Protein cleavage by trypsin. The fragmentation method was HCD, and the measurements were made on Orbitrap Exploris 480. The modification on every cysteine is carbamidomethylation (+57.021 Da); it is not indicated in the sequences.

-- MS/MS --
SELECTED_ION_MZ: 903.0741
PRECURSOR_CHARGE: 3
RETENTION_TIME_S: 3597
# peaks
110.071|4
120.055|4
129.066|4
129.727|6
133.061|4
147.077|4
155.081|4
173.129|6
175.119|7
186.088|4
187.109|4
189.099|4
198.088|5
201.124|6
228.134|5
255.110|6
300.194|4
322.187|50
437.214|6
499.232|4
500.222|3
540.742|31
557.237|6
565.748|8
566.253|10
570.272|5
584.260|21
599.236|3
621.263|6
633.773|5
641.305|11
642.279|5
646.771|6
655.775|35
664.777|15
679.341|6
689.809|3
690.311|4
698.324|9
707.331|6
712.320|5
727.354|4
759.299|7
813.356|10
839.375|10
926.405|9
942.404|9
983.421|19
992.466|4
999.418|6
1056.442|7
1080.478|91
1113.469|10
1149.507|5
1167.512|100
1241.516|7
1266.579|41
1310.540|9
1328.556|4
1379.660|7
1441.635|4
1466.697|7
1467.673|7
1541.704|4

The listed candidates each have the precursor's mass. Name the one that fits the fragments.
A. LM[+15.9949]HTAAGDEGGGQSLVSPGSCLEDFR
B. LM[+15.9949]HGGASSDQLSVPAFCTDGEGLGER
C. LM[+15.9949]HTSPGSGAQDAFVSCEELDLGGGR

Candidate A. In terms of matched b and y ions, the counts are 30 for A, 2 for B and 2 for C.

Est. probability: 0.95
Ions assigned:
110.071: H immonium
129.066: internal-AG
155.081: internal-PG
173.129: internal-SL-CO
175.119: y1
186.088: internal-GQ
187.109: internal-VS
201.124: internal-SL
300.194: internal-SLV
322.187: y2
437.214: y3
499.232: b4
540.742: y9++
557.237: b12++
566.253: y4
570.272: b5
584.260: y10++
621.263: b13++
641.305: b6
655.775: b14-H2O++
664.777: b14++
679.341: y5
698.324: b7
712.320: b15-H2O++
813.356: b8
839.375: y6
926.405: y7
942.404: b9
983.421: y8
999.418: b10
1056.442: b11
1080.478: y9
1113.469: b12
1149.507: y10-H2O
1167.512: y10
1241.516: b13
1266.579: y11
1310.540: b14-H2O
1328.556: b14
1379.660: y12
1441.635: b15
1466.697: y13